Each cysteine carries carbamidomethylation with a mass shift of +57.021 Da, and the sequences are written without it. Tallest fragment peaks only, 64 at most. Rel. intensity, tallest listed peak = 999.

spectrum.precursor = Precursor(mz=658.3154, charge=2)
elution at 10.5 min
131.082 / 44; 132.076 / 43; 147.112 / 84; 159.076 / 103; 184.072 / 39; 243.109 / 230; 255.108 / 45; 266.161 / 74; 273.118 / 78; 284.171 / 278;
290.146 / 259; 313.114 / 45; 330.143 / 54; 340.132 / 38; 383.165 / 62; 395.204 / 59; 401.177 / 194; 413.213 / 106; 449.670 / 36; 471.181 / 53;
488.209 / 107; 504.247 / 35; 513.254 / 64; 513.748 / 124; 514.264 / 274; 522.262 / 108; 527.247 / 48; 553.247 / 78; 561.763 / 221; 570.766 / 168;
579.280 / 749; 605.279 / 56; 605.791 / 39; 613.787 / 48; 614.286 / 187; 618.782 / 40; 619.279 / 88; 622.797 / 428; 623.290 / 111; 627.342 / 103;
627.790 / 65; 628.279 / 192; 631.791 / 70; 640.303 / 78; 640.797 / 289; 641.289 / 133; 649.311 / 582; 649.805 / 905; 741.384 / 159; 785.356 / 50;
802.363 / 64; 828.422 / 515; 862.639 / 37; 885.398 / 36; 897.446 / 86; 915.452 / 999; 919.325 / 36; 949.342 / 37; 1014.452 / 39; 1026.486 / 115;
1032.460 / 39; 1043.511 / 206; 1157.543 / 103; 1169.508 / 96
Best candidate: ASNQSSNLTEHK
Posterior probability: 0.99
Modifications: none
Chemical formula: C52H86N18O22
Theoretical neutral mass: 1314.6164 Da
Intensity explained: 78%
Bonds covered: 11 of 11
Marked peaks:
a2	131.082
y1	147.112
b2	159.076
int. NQ	243.109
b3-H2O	255.108
y2-H2O	266.161
b3	273.118
y2	284.171
int. SNQ	330.143
b4-H2O	383.165
y3-H2O	395.204
b4	401.177
y3	413.213
b5-NH3	471.181
b5	488.209
y9-H2O 2+	513.254
y9-NH3 2+	513.748
y4	514.264
y9 2+	522.262
y10-NH3 2+	570.766
y10 2+	579.280
y11-H2O 2+	613.787
y11-NH3 2+	614.286
y11 2+	622.797
y5	627.342
p-H2O 2+	649.311
p-NH3 2+	649.805
y6	741.384
b8	802.363
y7	828.422
b9-H2O	885.398
y8-H2O	897.446
y8	915.452
b10-H2O	1014.452
y9-NH3	1026.486
b10	1032.460
y9	1043.511
y10	1157.543
b11	1169.508

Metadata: Sample details: run type: standard. The method of fragmentation was HCD. The sample consists of synthetic peptides.